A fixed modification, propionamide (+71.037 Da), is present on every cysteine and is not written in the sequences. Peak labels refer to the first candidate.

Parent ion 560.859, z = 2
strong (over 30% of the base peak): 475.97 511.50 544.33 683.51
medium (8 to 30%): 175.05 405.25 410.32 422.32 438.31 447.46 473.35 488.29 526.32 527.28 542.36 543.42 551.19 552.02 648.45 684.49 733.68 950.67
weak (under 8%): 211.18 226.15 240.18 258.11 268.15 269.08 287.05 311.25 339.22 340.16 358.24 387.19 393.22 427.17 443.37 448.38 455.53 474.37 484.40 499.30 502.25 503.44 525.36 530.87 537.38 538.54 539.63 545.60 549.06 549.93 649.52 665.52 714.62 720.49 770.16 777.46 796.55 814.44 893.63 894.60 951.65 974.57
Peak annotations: 473.35 = y4, 683.51 = y6, 796.55 = y7, 893.63 = y8, 447.46 = y8^2+, 950.67 = y9, 475.97 = y9^2+, 511.50 = y10^2+, 438.31 = b5, 648.45 = b7, 974.57 = b10, 358.24 = y3-H2O, 665.52 = y6-H2O, 410.32 = a5, 474.37 = y4 M+1, 649.52 = b7 M+1, 684.49 = y6 M+1, 894.60 = y8 M+1, 951.65 = y9 M+1
Top hit: VAGPIPLPTKK
Estimated probability: 99%
Molecular formula: C53H93N13O13 | Monoisotopic mass: 1119.7016 Da | Observed mass: 1119.703 Da | Residues whose order the peaks leave open: P6-L7, P8-K10

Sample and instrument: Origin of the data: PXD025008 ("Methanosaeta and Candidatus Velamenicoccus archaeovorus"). Recorded for this sample: run type: fraction series; organism: Methanosaeta and Candidatus Velamenicoccus archaeovorus (enrichment culture); material: cells; medium: methanogenic medium with limonene as carbon source; extract: 10 000 S pellet (10kS cells); fraction: gel slice 10. The peptides result from digestion with trypsin. Setup: LTQ Orbitrap Velos, CID. Fragment tolerance: 0.5 m/z.